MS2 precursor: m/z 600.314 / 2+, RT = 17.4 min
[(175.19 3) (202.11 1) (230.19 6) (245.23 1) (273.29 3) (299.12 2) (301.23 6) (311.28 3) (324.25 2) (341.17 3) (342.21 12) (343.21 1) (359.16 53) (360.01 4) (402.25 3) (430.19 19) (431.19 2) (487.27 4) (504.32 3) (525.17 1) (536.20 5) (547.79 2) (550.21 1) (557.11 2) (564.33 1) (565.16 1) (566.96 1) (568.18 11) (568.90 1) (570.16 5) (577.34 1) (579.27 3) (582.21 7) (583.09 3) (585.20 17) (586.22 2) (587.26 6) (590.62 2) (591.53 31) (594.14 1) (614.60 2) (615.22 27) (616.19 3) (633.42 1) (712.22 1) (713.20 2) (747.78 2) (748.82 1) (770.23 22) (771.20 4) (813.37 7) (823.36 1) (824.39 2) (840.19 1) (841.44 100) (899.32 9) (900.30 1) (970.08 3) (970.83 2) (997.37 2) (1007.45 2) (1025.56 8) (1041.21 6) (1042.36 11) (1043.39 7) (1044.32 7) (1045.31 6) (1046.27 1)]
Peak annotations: 175.19 -> y1 +R, 359.16 -> y3 +PS, 585.20 -> y5 +PE, 770.23 -> y7 +GQ, 899.32 -> y8 +E, 301.23 -> b1 +(tmt)-A, 430.19 -> b2 +E, 487.27 -> b3 +G, 615.22 -> b4 +Q, 841.44 -> b6 +PE, 1025.56 -> b8 +PS, 341.17 -> y3-H2O, 342.21 -> y3-NH3, 568.18 -> y5-NH3, 824.39 -> b6-NH3, 1007.45 -> b8-H2O, 273.29 -> a1, 402.25 -> a2, 587.26 -> a4, 813.37 -> a6, 591.53 -> precursor-H2O^2, 360.01 -> y3 iso1, 431.19 -> b2 iso1, 586.22 -> y5 iso1, 616.19 -> b4 iso1, 771.20 -> y7 iso1, 900.30 -> y8 iso1
Best hit: (tmt)-AEGQPEPSR
P(correct): 99%
PTMs: a TMT 6/10/11-plex tag on the N-terminus | Elemental formula: C47[13C]4H83N14[15N]O18 | Monoisotopic mass: 1198.6145 Da | Intensity explained: 76% | Backbone bonds with an ion: 6 of 8 | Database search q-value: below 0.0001 | Protein match: Receptor-type tyrosine-protein phosphatase-like N (Ptprn, Q60673) | Protein positions: 645-653

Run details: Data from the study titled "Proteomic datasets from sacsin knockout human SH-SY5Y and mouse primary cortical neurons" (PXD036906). The material is from Mus musculus. Proteins were cut into peptides with trypsin. Fragmentation | CID. Low-resolution MS/MS; allow 0.5 m/z on fragment masses.